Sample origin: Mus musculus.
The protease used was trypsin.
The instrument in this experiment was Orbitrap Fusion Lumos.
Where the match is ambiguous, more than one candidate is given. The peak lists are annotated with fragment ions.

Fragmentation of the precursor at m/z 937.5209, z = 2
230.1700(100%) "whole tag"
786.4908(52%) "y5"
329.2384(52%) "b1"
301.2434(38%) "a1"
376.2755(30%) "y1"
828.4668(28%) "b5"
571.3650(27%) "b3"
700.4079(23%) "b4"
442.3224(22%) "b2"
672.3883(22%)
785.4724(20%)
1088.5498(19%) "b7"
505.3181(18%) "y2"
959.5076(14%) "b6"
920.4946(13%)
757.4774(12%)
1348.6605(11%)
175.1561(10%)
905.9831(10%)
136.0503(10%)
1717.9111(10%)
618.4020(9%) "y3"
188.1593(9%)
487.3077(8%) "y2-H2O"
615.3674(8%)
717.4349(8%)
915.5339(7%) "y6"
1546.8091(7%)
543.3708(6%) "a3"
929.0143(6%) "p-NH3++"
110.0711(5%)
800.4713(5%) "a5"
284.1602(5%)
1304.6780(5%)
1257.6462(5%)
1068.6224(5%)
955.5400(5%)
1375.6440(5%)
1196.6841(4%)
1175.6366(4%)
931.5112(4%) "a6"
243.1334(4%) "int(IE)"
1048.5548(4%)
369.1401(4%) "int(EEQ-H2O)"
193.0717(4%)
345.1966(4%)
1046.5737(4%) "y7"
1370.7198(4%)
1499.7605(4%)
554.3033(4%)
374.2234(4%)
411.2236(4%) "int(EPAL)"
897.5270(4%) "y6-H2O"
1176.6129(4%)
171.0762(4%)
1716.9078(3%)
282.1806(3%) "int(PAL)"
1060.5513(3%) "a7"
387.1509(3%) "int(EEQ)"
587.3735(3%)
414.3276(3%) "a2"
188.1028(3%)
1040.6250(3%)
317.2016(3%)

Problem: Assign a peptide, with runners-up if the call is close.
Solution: [TMT6plex]-VIEEQMEPALEK[TMT6plex]
Reliability: 99%
Other possibilities: -

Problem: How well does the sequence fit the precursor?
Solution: A theoretical m/z of 937.5209 puts the error at 0.0 ppm.

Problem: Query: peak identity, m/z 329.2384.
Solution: The peak at m/z 329.2384 belongs to b1, i.e. the first residue (V), charge 1+.

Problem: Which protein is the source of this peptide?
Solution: Leucine-rich PPR motif-containing protein, mitochondrial (Lrpprc, Q6PB66), residues 1223 to 1234.

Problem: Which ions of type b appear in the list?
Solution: b1, b2, b3, b4, b5, b6 and b7.